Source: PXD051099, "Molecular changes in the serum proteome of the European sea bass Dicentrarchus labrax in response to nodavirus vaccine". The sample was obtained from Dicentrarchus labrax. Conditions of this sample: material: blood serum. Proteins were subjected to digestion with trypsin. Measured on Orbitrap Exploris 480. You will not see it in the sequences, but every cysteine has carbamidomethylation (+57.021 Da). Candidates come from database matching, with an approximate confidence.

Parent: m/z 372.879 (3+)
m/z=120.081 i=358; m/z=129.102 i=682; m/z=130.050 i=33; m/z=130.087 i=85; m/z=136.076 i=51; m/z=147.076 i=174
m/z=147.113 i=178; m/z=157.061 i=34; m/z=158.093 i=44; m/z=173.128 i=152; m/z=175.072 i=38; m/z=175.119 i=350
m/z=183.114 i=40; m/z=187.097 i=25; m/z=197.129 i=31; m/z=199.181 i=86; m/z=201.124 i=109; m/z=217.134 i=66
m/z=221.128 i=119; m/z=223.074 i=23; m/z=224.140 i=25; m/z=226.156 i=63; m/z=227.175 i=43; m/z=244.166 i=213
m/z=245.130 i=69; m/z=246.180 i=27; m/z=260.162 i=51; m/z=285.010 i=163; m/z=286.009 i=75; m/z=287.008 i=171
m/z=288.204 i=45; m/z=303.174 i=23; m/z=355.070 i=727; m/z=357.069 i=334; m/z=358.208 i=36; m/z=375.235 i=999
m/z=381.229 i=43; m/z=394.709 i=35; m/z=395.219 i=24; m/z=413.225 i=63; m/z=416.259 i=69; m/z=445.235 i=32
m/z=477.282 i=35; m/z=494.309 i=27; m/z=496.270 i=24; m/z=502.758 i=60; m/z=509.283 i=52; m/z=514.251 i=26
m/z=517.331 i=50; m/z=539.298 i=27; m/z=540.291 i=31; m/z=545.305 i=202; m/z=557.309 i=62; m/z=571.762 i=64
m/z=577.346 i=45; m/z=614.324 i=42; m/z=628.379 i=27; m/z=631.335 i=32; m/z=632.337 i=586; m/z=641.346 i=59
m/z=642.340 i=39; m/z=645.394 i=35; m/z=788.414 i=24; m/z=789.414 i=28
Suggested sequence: VKTFM[Oxidation]IHPK
Match confidence: confident
Modifications: oxidation on M5; Elemental formula: C52H85N13O12S; Calculated mass: 1115.6161 Da; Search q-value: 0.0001; Protein's organism: Dicentrarchus labrax; Precursor neutral mass: 1115.615 Da; Residues whose order the peaks leave open: none
Identified fragments:
immonium F	120.081
y1-H2O	129.102
y1-NH3	130.087
y1	147.113
y2-H2O	226.156
y2	244.166
y3	381.229
y6++	394.709
y7++	445.235
y4-NH3	477.282
y4	494.309
y8++	509.283
y5-CH4SO	577.346
y5	641.346
y6	788.414